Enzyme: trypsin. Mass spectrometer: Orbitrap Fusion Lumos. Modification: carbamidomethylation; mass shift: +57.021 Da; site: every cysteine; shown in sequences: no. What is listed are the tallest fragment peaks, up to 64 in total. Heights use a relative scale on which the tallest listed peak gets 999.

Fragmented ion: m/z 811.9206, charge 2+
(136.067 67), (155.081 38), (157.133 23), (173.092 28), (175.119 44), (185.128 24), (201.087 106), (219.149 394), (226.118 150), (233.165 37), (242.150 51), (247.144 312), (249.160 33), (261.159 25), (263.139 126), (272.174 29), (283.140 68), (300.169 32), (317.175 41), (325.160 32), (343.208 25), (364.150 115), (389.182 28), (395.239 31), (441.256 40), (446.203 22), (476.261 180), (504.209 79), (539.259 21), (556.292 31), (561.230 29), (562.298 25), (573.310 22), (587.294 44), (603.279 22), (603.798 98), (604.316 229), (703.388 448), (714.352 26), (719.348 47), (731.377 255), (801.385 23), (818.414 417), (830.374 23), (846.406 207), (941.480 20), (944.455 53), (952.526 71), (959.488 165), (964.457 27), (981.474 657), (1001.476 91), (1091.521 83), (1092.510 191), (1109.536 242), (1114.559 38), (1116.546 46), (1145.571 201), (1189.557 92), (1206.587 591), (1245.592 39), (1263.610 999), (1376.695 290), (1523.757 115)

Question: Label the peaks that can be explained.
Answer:
155.081 GP internal
219.149 a2+
226.118 PQ internal
233.165 FL-CO internal
247.144 b2+
261.159 FL internal
263.139 y2+
283.140 GPQ internal
389.182 PQY internal
441.256 VQGR internal
446.203 GPQY internal
476.261 y4+
504.209 PQYD internal
587.294 y5-NH3+
603.279 PQYDV internal
603.798 y10++
604.316 y5+
703.388 y6+
801.385 y7-NH3+
818.414 y7+
964.457 y8-NH3+
981.474 y8+
1091.521 y9-H2O+
1092.510 y9-NH3+
1109.536 y9+
1189.557 y10-NH3+
1206.587 y10+
1245.592 y11-H2O+
1263.610 y11+
1376.695 y12+
1523.757 y13+

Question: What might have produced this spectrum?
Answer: VFLGPQYDVQGRPF, almost certain

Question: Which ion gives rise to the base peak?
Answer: The annotation at m/z 1263.610 is y11+, which stands for the last 11 residues (GPQYDVQGRPF), charge 1+.